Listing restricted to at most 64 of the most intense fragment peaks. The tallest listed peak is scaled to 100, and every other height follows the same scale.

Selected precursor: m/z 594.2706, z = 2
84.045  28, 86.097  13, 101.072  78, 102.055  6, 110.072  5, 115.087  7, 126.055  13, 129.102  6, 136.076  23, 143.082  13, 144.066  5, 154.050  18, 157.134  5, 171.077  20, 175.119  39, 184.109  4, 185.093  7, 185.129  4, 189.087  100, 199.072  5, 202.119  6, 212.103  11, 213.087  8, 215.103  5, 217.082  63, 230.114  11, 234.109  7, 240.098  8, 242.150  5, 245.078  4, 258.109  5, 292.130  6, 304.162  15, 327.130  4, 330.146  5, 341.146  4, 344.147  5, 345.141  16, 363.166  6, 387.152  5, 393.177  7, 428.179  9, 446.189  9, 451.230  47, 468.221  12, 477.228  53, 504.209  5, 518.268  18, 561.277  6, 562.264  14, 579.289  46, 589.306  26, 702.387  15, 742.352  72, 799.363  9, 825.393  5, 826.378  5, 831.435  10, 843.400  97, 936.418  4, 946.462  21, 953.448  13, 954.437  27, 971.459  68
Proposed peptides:
1. SEQTYQFER, 99%
Molecular formula: C51H74N14O19
Error: +1.0 ppm
Cleavages seen: 7 of 8
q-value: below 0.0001
Protein: Glutamine--tRNA ligase (glnS, Q7N743)
Taxon: Photorhabdus laumondii
Order not fixed by the main ion series: S1-E2
Assigned peaks:
84.045  28 <immonium E-H2O>, 86.097  13 <n/a>, 101.072  78 <immonium Q>, 102.055  6 <immonium E>, 110.072  5 <n/a>, 115.087  7 <n/a>, 126.055  13 <n/a>, 129.102  6 <n/a>, 136.076  23 <immonium Y>, 143.082  13 <n/a>, 144.066  5 <n/a>, 154.050  18 <n/a>, 157.134  5 <n/a>, 171.077  20 <n/a>, 175.119  39 <y1>, 184.109  4 <n/a>, 185.093  7 <n/a>, 185.129  4 <n/a>, 189.087  100 <a2>, 199.072  5 <b2-H2O>, 202.119  6 <internal QT-CO>, 212.103  11 <internal QT-H2O>, 213.087  8 <n/a>, 215.103  5 <n/a>, 217.082  63 <b2>, 230.114  11 <internal QT>, 234.109  7 <n/a>, 240.098  8 <internal EQ-H2O>, 242.150  5 <n/a>, 245.078  4 <n/a>, 258.109  5 <internal EQ>, 292.130  6 <internal YQ>, 304.162  15 <y2>, 327.130  4 <b3-H2O>, 330.146  5 <n/a>, 341.146  4 <n/a>, 344.147  5 <n/a>, 345.141  16 <b3>, 363.166  6 <y5-NH3++>, 387.152  5 <n/a>, 393.177  7 <internal QTY>, 428.179  9 <b4-H2O>, 446.189  9 <b4>, 451.230  47 <y3>, 468.221  12 <n/a>, 477.228  53 <y7-H2O++>, 504.209  5 <n/a>, 518.268  18 <n/a>, 561.277  6 <y4-H2O>, 562.264  14 <y4-NH3>, 579.289  46 <y4>, 589.306  26 <n/a>, 702.387  15 <n/a>, 742.352  72 <y5>, 799.363  9 <n/a>, 825.393  5 <y6-H2O>, 826.378  5 <y6-NH3>, 831.435  10 <n/a>, 843.400  97 <y6>, 936.418  4 <n/a>, 946.462  21 <n/a>, 953.448  13 <y7-H2O>, 954.437  27 <y7-NH3>, 971.459  68 <y7>
Probable co-eluting peptide: AAVDELAGQSAR/2 at m/z 594.30, with 143.08: b2, 242.15: b3, 518.27: y5, 589.31: y6, 702.39: y7, 831.44: y8, 946.46: y9

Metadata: organism=Photorhabdus laumondii. Cleavage enzyme: trypsin. Instrument of acquisition: Q Exactive.